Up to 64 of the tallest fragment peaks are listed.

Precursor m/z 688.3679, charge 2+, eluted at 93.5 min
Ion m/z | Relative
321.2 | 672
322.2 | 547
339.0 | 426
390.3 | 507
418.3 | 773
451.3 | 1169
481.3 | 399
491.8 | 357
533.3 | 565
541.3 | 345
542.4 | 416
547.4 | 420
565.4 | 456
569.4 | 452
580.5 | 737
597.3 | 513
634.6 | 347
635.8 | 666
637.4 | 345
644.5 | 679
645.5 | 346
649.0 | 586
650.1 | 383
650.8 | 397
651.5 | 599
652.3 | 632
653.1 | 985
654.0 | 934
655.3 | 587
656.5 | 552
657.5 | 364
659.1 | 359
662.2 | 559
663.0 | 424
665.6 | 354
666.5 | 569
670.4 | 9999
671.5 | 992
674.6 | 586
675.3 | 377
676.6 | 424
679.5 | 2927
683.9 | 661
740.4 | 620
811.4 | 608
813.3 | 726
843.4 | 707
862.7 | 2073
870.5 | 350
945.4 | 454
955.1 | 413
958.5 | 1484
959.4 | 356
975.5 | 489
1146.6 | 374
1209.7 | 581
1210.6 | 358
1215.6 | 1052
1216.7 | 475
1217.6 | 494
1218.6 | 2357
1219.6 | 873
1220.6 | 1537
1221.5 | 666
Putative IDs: {"(+304.21)-LFSSSFNGGR": "90%"}
Molecular formula: C55[13C]7H95N15[15N]2O18
Mass error: -0.3 ppm
Intensity explained: 17%
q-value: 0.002
From protein: E3 ubiquitin-protein ligase RNF10 (RNF10, Q8N5U6)
Residues whose order the peaks leave open: S5-R10
Peak annotations:
390.3  a1+
418.3  b1+
533.3  y5-NH3+
547.4  b2-H2O+
565.4  b2+
637.4  y6+
652.3  b3+
679.5  precursor-H2O++
811.4  y8+
958.5  y9+
959.4  y9+ M+1

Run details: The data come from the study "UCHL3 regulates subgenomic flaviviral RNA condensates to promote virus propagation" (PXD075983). The specimen is from Homo sapiens. Sample conditions: strain: HEK293; material: streptavidin pulldown of cell lysate; extract: biotinylated proteins (BASU proximity labelling, streptavidin enrichment); mixed conditions: ZIKV sfRNA-BoxB or control RNA motif, Zika virus or mock infection. Peptides were generated by digestion with trypsin. MS2 spectra: CID, acquired on Q Exactive HF. Fragment masses are of low resolution, good to about 0.5 m/z.